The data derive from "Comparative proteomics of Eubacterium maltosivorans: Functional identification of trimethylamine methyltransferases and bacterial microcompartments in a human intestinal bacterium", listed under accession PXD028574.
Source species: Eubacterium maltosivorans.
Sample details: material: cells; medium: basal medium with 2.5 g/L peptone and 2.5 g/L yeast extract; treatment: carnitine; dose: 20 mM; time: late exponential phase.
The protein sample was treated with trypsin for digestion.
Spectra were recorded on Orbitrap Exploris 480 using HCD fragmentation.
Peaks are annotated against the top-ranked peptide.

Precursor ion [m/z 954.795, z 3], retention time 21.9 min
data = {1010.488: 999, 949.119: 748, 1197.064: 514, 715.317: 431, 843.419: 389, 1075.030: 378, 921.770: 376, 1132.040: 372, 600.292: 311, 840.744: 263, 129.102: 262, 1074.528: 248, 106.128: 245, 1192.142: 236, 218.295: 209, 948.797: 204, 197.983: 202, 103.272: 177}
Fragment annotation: 1010.488 y18^2; 1074.528 y19^2 +K; 1132.040 y20^2 +D; 840.744 y22^3 +KE; 921.770 y24^3 +NE; 600.292 b5; 715.317 b6 +D; 843.419 b7 +K; 129.102 y1-18; 948.797 precursor-18^3; 949.119 precursor-17^3; 1075.030 y19^2+i
Match: VNEKEDKPLSSEEQERADEVQFGAK
Confidence: uncertain, 60%